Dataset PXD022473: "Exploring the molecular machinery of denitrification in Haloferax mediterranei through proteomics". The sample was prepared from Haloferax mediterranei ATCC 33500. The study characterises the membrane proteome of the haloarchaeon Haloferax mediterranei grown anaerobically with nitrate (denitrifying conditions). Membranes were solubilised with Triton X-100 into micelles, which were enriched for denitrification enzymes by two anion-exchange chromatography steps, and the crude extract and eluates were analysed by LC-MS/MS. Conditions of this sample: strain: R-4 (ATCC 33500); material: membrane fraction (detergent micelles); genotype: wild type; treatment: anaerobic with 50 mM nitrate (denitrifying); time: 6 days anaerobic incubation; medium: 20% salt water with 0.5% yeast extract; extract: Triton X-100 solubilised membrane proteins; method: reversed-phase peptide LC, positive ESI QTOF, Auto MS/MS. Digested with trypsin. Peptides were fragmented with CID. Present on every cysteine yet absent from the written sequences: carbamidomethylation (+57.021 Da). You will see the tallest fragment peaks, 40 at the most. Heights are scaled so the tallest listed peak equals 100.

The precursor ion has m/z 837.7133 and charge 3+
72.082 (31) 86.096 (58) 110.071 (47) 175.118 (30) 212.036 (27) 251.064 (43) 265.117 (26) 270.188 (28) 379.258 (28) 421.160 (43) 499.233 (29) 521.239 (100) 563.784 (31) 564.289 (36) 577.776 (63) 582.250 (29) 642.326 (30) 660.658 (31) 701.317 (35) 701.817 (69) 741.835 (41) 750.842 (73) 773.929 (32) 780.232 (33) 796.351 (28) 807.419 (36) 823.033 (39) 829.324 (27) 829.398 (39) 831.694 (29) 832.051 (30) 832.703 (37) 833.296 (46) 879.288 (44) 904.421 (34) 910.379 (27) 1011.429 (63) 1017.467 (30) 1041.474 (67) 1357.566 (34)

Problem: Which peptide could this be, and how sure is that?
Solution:
1) LRDEAGFDHLSCVTAQEYEDR | 0.99

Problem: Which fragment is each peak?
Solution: 72.082 immonium V; 86.096 immonium L/I; 110.071 immonium H; 175.118 y1; 270.188 b2; 521.239 b9++; 577.776 b10++; 582.250 y4; 642.326 b6; 701.317 b12++; 741.835 b13-H2O++; 750.842 b13++; 831.694 prec-H2O+++; 832.051 prec-NH3+++; 904.421 b8; 910.379 y7; 1011.429 y8; 1041.474 b9; 1357.566 y11

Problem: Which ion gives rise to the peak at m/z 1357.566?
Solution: The identity of the m/z 1357.566 peak is y11: the last 11 residues (SCVTAQEYEDR), charge 1+.

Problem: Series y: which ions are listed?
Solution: y1, y4, y7, y8 and y11.

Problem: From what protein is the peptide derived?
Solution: NADH dehydrogenase, subunit CD (Ubiquinone) (nuoCD, I3R386), residues 58 to 78.